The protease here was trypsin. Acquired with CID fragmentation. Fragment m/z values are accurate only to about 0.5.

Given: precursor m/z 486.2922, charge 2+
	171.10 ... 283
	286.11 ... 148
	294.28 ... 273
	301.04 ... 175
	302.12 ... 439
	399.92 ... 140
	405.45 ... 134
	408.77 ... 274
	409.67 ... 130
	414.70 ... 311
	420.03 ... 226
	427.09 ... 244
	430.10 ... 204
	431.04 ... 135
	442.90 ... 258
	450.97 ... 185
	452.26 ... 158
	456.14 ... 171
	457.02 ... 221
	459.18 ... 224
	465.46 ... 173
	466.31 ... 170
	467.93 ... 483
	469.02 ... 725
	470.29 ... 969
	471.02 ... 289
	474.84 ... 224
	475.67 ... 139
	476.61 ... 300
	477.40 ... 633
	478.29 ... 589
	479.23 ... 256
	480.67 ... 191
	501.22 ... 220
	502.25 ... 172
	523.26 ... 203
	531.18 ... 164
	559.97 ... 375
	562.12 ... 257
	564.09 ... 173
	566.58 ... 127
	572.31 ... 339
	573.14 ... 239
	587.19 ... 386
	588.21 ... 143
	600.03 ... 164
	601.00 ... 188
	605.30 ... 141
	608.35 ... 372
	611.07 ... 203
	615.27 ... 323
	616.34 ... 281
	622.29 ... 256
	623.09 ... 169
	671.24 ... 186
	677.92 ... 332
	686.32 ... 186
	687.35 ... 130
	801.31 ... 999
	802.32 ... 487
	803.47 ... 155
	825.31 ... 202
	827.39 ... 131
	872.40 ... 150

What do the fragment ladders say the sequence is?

Since the precursor at m/z 486.2922 has charge 2+, its neutral mass is 970.570 Da.

y series, read from the C-terminus, beginning at water plus a proton (19.018):
y? 615.27: +596.25 = unidentified residues
y? 686.32: +71.05 = A
y? 801.31: +114.99 = D
y? 872.40: +71.09 = A
Last y ion to whole peptide (MH+): 99.18 = V

For the b series, read from the N-terminus and start from a proton (1.007):
b2 171.10: +170.09 = possibly A + V, or G + L/I (order not shown)
b3 286.11: +115.01 = D
b5 470.29: +184.18 = possibly A + L/I, or P + S (order not shown)
b? 825.31: +355.02 = unidentified residues
Step from the last b ion to MH+ less water: 128.26 = K/Q

b 470.29 plus y 615.27 differs from the neutral mass plus two protons by 112.98 = L/I

From these steps alone: VADAL<gap 355.02>(K/Q). L stands for leucine or isoleucine, which have the same mass.

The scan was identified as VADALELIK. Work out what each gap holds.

355.02: ELI, 355.211 by calculation
Calculated mass 970.570 Da; observed 970.570 Da.

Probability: 0.99
Peak identities: 171.10 = b2, 286.11 = b3, 452.26 = b5-H2O, 470.29 = b5, 477.40 = parent-H2O^2+, 615.27 = y5, 686.32 = y6, 801.31 = y7, 802.32 = y7 M+1, 825.31 = b8, 872.40 = y8